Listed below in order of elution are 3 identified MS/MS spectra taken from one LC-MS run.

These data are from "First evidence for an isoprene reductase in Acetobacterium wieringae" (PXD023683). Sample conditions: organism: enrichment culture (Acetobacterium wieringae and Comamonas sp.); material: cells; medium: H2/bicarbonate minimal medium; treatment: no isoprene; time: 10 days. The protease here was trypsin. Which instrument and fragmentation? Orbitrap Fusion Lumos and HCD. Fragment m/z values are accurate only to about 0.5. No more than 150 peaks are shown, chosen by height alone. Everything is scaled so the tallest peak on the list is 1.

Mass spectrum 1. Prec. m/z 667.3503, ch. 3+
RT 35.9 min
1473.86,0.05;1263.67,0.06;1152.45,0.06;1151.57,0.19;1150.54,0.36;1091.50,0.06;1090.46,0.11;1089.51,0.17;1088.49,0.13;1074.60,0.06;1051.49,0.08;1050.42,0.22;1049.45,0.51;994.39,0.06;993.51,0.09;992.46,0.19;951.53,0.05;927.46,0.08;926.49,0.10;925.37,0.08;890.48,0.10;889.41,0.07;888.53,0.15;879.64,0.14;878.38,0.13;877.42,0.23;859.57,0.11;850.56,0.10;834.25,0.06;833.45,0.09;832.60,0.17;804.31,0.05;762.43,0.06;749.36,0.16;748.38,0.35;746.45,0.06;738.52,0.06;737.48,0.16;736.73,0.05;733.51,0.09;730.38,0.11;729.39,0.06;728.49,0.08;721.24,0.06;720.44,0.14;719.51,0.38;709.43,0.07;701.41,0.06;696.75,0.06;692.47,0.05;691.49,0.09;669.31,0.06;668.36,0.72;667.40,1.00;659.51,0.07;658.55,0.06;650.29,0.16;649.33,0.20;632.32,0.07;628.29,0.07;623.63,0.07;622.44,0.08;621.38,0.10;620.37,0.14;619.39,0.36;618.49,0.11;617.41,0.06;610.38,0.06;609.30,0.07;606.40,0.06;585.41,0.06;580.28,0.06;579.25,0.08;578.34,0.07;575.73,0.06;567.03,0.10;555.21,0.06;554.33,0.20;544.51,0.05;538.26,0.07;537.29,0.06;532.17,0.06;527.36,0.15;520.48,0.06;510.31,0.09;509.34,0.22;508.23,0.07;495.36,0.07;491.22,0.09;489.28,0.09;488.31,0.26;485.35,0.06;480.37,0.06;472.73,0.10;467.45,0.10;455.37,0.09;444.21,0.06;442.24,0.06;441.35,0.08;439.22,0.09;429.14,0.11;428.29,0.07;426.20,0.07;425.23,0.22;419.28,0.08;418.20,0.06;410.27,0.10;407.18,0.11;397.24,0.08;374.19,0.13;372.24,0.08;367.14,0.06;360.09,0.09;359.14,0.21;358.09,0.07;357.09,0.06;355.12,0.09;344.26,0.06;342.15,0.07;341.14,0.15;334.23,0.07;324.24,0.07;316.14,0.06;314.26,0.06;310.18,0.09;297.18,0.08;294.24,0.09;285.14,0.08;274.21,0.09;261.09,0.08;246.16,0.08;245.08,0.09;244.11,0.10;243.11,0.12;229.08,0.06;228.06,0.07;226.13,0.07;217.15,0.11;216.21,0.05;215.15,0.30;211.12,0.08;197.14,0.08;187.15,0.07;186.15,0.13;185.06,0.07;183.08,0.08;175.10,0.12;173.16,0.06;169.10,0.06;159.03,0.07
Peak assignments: 175.10 -> y1, 215.15 -> a2, 243.11 -> b2, 246.16 -> y2, 359.14 -> y3, 410.27 -> b4-H2O, 428.29 -> b4, 488.31 -> y4, 489.28 -> y4 13C, 509.34 -> b5-H2O, 527.36 -> b5, 575.73 -> y10++, 606.40 -> b6-H2O, 619.39 -> y5, 620.37 -> y5 13C, 632.32 -> y11++, 691.49 -> b13++, 719.51 -> b7-H2O, 730.38 -> y6-H2O, 737.48 -> b7 or y13++, 748.38 -> y6, 749.36 -> y6 13C, 850.56 -> b8, 877.42 -> y7, 878.38 -> y7 13C, 879.64 -> y16++, 951.53 -> b9, 992.46 -> y8, 993.51 -> y8 13C, 1049.45 -> y9, 1050.42 -> y9 13C, 1150.54 -> y10, 1151.57 -> y10 13C, 1263.67 -> y11
Candidate: EIGKVPLLTGDEEMELAR, 99%
Modifications: none; Formula: C86H146N22O30S; Precursor error: -0.3 ppm; Neutral mass: 1999.029 Da

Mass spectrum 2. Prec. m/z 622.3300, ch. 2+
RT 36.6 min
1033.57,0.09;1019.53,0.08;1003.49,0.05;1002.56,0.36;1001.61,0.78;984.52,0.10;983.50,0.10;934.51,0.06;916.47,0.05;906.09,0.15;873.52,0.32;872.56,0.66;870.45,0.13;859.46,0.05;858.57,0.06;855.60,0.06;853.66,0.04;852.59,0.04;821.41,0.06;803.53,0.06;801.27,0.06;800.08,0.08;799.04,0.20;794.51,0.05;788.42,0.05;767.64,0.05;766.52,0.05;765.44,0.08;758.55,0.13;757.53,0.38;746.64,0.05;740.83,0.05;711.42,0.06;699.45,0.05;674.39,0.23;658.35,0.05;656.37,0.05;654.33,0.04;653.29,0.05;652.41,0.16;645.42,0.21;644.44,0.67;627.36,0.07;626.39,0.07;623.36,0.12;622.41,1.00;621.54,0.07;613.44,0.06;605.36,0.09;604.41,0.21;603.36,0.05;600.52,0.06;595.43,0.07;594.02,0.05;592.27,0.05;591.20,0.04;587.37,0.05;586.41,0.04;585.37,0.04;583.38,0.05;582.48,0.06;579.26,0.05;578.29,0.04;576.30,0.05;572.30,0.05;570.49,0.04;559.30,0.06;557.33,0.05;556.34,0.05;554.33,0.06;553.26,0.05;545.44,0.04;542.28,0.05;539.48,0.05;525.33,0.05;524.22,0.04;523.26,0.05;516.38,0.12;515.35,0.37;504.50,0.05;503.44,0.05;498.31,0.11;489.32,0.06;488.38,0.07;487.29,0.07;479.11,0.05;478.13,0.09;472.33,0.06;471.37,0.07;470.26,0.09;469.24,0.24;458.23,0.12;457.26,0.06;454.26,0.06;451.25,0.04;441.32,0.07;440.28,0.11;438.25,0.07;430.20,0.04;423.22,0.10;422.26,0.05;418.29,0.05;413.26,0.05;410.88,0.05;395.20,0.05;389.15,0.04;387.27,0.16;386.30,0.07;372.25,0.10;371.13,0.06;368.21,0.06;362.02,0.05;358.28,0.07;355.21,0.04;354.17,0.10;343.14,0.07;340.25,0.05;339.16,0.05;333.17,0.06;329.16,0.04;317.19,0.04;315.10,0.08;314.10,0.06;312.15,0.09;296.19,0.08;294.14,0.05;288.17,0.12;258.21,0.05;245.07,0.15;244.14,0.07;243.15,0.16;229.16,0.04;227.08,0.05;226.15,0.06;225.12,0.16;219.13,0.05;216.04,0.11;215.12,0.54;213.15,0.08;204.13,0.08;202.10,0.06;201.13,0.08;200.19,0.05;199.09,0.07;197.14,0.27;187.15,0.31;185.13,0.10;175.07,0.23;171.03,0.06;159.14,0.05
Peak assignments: 175.07 -> y1, 215.12 -> a2, 225.12 -> b2-H2O, 243.15 -> b2, 288.17 -> y2, 354.17 -> b3-H2O, 372.25 -> b3, 387.27 -> y3, 469.24 -> b4-H2O, 470.26 -> b4-H2O 13C, 487.29 -> b4, 498.31 -> y4-NH3, 515.35 -> y4, 516.38 -> y4 13C, 626.39 -> y5-H2O, 644.44 -> y5, 645.42 -> y5 13C, 711.42 -> b6-H2O, 757.53 -> y6, 758.55 -> y6 13C, 872.56 -> y7, 873.52 -> y7 13C, 1001.61 -> y8, 1002.56 -> y8 13C
Candidate: ELEDLEQVLR, 99%
Modifications: none; Formula: C53H90N14O20; Precursor error: -0.1 ppm; Neutral mass: 1242.645 Da

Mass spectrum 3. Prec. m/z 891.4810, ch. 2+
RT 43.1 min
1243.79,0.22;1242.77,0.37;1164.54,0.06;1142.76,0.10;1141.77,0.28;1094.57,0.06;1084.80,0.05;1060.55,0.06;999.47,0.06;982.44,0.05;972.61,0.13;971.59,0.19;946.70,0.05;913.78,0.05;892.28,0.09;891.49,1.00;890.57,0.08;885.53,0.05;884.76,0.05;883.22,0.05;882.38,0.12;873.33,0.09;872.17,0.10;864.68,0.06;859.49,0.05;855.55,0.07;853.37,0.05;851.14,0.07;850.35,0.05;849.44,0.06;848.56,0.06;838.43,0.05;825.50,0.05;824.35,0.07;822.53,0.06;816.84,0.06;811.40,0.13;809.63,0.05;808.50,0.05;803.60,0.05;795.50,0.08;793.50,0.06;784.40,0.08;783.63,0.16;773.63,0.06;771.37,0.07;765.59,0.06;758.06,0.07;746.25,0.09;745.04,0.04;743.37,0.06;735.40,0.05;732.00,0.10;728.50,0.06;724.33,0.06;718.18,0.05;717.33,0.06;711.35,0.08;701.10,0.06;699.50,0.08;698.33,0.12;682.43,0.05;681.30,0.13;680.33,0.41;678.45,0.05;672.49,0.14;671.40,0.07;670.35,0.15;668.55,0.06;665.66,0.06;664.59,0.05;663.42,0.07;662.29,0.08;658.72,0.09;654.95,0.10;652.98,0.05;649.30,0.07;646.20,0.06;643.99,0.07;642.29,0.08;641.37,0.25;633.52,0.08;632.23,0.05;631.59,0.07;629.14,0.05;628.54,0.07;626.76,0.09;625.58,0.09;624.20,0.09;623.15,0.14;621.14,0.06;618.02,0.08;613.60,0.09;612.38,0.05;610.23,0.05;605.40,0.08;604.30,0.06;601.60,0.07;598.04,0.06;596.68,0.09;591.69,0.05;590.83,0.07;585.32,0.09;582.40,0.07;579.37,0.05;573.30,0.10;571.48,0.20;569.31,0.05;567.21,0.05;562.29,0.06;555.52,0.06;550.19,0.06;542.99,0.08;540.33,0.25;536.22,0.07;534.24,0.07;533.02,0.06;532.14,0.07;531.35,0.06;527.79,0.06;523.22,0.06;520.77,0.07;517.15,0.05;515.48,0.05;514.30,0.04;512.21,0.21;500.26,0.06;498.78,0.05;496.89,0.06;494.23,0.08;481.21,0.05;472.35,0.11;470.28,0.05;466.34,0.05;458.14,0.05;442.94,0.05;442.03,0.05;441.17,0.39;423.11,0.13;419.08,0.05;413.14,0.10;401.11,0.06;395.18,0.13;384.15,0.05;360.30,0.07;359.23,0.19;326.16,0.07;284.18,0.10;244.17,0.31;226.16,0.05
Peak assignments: 226.16 -> y2-H2O, 244.17 -> y2, 326.16 -> b3, 359.23 -> y3, 360.30 -> y3 13C, 423.11 -> b4-H2O, 441.17 -> b4, 442.03 -> b4 13C, 472.35 -> y4, 523.22 -> b5-NH3, 540.33 -> b5, 571.48 -> y5, 641.37 -> b6, 642.29 -> b6 13C, 670.35 -> a7 or y6, 680.33 -> b7-H2O, 698.33 -> b7, 783.63 -> y7, 811.40 -> b8, 971.59 -> y9, 972.61 -> y9 13C, 982.44 -> b10-NH3, 999.47 -> b10, 1094.57 -> b11-H2O, 1141.77 -> y11, 1142.76 -> y11 13C, 1242.77 -> y12, 1243.79 -> y12 13C
Candidate: (pyro)-QVDDVTGLSTLVVIDPK, 99%
Modifications: cyclisation to pyroglutamate on the N-terminus; Formula: C79H132N18O28; Precursor error: +0.9 ppm; Neutral mass: 1780.947 Da